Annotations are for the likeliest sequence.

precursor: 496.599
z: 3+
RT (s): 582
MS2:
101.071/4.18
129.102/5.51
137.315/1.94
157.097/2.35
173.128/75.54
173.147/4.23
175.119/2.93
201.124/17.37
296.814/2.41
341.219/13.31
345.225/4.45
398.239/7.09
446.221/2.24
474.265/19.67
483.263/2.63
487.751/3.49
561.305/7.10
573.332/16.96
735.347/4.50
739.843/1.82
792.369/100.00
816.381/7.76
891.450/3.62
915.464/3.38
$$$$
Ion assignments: 175.12 is y1, 345.23 is y3, 474.27 is y4, 573.33 is y5, 816.38 is b9, 915.46 is b10
Sequences that fit:
* TKGEAGTGNVVEAVR	probable
Chemical formula: C61H106N20O23
Calculated monoisotopic mass: 1486.7740 Da
Cleavages seen: 5 of 14
Protein's organism: Eubacterium maltosivorans
Observed mass: 1486.775 Da
Order not shown by the fragments: T1-N9, A13-V14

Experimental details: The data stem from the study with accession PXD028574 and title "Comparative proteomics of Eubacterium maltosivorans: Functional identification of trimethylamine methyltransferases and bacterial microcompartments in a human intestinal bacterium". Species: Eubacterium maltosivorans. Protease used: trypsin. These are HCD spectra acquired on Orbitrap Exploris 480.